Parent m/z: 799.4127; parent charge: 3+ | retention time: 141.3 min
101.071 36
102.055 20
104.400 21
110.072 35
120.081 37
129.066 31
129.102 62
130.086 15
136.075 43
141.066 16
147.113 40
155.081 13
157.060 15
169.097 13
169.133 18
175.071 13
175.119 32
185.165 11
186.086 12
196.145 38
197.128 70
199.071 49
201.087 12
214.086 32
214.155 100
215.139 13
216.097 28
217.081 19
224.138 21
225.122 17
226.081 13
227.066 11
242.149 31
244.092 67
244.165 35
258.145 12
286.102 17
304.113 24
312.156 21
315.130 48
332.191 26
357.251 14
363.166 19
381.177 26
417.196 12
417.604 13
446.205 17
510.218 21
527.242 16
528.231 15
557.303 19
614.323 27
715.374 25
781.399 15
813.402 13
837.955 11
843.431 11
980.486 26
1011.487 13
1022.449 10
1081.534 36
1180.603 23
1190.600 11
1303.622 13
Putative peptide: QLSSEILGM[Oxidation]QLVTHQTGPQGQK
Confidence: very high
Modifications: oxidation on M9
Chemical formula: C101H170N30O35S
Calculated monoisotopic mass: 2395.2166 Da
Protein match: Succinate--CoA ligase [ADP-forming] subunit beta (sucC, Q7WKM5)
Location: 71-92
Organism: Bordetella bronchiseptica
Assignments:
| m/z | ion |
|---|---|
| 101.071 | a1+ |
| 102.055 | immonium E |
| 110.072 | immonium H |
| 129.102 | y1-H2O+ |
| 130.086 | y1-NH3+ |
| 147.113 | y1+ |
| 214.155 | a2+ |
| 224.138 | b2-H2O+ |
| 225.122 | b2-NH3+ |
| 242.149 | b2+ |
| 258.145 | y2-NH3+ |
| 286.102 | int. SSE-H2O |
| 304.113 | int. SSE |
| 312.156 | b3-NH3+ |
| 332.191 | y3+ |
| 417.196 | int. LSSE |
| 446.205 | int. LGM[Oxidation]Q |
| 527.242 | b5-H2O+ |
| 528.231 | b5-NH3+ |
| 557.303 | y5+ |
| 614.323 | y6+ |
| 715.374 | y7+ |
| 813.402 | y15++ |
| 843.431 | y8+ |
| 980.486 | y9+ |
| 1081.534 | y10+ |
| 1180.603 | y11+ |

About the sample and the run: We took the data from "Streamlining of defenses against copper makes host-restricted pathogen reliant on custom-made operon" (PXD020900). Species sampled: Bordetella bronchiseptica. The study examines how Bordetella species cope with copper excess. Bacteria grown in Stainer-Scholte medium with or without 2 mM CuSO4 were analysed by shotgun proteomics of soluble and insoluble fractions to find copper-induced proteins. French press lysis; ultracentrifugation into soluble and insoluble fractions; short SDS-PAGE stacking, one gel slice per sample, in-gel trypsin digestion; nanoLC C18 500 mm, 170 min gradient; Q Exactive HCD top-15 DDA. Recorded for this sample: material: cells; medium: Stainer-Scholte medium. The protease used was trypsin. Analysis was carried out on Q Exactive.